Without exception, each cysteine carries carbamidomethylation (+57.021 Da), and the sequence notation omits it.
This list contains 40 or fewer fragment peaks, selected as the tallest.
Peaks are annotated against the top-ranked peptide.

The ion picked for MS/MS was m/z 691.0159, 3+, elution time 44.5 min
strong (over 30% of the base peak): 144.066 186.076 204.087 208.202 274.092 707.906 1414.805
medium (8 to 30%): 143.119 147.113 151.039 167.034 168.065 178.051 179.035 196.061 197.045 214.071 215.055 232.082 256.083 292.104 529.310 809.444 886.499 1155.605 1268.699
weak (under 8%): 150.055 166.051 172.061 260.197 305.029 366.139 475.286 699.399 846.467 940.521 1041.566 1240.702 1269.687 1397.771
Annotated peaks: no ion series assigned
Potential peptides: not identified

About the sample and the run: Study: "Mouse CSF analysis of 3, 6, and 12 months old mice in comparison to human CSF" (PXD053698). The study covers Homo sapiens and Mus musculus. The sample: clinical group: no history of neurological disease; material: cerebrospinal fluid. The proteins had been digested by trypsin. MS2 spectra: HCD, acquired on Q Exactive.